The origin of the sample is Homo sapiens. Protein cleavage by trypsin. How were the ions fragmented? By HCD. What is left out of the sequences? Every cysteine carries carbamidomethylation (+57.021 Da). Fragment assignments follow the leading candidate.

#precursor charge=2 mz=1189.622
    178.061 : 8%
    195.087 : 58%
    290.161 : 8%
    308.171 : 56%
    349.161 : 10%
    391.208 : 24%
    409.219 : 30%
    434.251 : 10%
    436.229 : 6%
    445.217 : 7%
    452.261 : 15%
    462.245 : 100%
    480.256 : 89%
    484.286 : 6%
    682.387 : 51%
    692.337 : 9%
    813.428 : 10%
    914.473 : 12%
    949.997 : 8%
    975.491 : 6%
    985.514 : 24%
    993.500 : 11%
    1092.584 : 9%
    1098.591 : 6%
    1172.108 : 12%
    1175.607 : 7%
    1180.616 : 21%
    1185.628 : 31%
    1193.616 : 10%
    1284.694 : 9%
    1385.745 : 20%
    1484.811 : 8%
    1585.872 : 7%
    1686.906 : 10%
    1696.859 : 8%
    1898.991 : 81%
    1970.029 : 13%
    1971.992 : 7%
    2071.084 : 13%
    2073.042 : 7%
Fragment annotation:
mz,ion
484.286,y4
682.387,y6 +PT
813.428,y7 +M
914.473,y8 +T
985.514,y9 +A
1098.591,y10 +I
1185.628,y11 +S
1284.694,y12 +V
1385.745,y13 +T
1484.811,y14 +V
1585.872,y15 +T
1686.906,y16 +T
1898.991,y18 +PD
949.997,y18^2
1970.029,y19 +A
2071.084,y20 +T
1092.584,y21^2 +L
195.087,b2 +GH
308.171,b3 +L
409.219,b4 +T
480.256,b5 +A
692.337,b7 +PD
993.500,b10 +TTV
1193.616,b12 +TV
1696.859,b17
290.161,b3-H2O
391.208,b4-H2O
462.245,b5-H2O
975.491,b10-H2O
1175.607,b12-H2O
452.261,a5
1180.616,prec-H2O^2
Suggested sequence: GHLTAPDTTVTVSIATMPTHSIK
Confidence: 0.99
Theoretical neutral mass: 2377.2311 Da
Matched intensity: 92%
Backbone bonds with an ion: 16 of 22
Species: Homo sapiens
Precursor neutral mass: 2377.229 Da
Order not fixed by the main ion series: G1-H2, P6-D7, P18-T19, H20-K23